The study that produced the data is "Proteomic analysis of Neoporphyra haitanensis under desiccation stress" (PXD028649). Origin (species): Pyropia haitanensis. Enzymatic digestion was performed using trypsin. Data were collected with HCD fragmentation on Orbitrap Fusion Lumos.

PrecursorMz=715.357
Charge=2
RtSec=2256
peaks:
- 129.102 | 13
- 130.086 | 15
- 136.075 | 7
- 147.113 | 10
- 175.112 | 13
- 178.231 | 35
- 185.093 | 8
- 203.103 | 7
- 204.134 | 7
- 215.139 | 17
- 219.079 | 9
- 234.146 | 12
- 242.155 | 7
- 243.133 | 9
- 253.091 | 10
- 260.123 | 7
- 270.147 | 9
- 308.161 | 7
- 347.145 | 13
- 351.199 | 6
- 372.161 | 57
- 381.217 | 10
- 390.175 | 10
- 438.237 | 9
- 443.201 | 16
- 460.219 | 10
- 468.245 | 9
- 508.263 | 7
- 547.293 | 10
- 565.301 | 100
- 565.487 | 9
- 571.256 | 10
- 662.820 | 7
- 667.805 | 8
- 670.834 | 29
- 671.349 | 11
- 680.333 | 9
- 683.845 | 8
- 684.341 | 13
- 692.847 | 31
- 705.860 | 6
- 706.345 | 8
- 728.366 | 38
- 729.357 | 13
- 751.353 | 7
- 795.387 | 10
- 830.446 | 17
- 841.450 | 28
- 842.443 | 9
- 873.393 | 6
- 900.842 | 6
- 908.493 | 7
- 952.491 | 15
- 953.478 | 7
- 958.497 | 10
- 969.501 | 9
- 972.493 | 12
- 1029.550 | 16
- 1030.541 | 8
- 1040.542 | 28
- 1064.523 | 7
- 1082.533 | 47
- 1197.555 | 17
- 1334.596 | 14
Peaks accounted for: y1 +K = 147.113 | y2 +S = 234.146 | y3 +F = 381.217 | y4 +S = 468.245 | y5 +P = 565.301 | y6 +Y = 728.366 | y7 +L = 841.450 | y8 +Q = 969.501 | y9 +A = 1040.542 | b2 +EL = 243.133 | b3 +M(ox) = 390.175 | y1-H2O = 129.102 | y1-NH3 = 130.086 | y5-H2O = 547.293 | y8-NH3 = 952.491 | b3-H2O = 372.161 | b4-H2O = 443.201 | b5-H2O = 571.256 | b6-H2O = 684.341 | a2 = 215.139 | parent-H2O++ = 706.345 | PS internal = 185.093 | M(ox)A internal = 219.079 | immonium Y = 136.075
Ranking:
1. ELM(ox)AQLYPSFSK, near certain
Chemical formula: C65H100N14O20S
Theoretical neutral mass: 1428.6959 Da
Cleavages seen: 10 of 11
Order not shown by the fragments: E1-L2